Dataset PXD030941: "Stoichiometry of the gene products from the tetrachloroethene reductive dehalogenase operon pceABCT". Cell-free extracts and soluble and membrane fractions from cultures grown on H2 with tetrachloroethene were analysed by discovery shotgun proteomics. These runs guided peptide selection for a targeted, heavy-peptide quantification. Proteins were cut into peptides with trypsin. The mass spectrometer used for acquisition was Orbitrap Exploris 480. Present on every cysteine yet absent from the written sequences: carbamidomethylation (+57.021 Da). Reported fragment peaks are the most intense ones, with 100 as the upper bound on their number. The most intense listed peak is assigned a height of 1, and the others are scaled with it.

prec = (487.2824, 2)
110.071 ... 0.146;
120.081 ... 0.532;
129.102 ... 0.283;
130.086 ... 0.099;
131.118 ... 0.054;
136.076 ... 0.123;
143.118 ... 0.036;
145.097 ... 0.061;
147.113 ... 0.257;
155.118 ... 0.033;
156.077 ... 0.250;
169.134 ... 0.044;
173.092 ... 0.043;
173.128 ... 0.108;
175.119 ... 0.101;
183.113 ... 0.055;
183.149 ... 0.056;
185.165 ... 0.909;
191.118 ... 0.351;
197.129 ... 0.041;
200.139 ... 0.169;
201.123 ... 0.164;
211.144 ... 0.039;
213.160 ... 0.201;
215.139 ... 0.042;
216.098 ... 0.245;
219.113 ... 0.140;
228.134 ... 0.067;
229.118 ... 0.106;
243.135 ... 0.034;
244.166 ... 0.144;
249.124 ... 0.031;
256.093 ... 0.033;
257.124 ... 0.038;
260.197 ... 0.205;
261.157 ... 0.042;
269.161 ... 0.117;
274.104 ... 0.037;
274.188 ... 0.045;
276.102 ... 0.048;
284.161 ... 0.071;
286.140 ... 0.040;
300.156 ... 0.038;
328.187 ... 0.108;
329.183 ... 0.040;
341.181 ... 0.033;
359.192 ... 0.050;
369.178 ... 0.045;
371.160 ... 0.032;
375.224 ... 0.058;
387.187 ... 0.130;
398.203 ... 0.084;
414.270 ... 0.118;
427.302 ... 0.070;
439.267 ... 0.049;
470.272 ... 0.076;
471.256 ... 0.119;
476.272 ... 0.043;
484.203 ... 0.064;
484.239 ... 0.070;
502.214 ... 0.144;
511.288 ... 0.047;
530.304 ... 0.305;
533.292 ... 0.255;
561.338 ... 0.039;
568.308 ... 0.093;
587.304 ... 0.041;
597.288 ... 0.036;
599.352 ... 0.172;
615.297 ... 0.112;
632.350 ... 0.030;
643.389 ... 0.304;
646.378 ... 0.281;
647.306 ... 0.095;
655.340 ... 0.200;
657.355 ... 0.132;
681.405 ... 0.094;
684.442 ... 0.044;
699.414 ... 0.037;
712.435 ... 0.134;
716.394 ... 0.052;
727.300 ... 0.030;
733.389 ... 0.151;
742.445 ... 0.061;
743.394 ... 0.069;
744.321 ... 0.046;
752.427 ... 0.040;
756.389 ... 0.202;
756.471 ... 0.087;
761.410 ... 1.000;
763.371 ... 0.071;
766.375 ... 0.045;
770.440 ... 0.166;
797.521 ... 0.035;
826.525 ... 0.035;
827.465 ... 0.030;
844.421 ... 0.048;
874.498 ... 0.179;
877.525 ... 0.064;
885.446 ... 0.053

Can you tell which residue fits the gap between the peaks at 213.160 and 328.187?
Delta = 115.027; match: aspartate (D) (residue mass 115.027).

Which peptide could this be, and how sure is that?
VIDLGTDIK (99%)

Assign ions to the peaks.
129.102 [y1-H2O]; 130.086 [y1-NH3]; 147.113 [y1]; 185.165 [a2]; 213.160 [b2]; 256.093 [internal-GTD-H2O]; 260.197 [y2]; 274.104 [internal-GTD]; 286.140 [internal-DLG]; 328.187 [b3]; 375.224 [y3]; 387.187 [internal-DLGT]; 476.272 [y4]; 533.292 [y5]; 646.378 [y6]; 743.394 [y7-H2O]; 761.410 [y7]; 874.498 [y8]

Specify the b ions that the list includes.
b2 and b3.

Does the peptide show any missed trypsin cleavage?
None.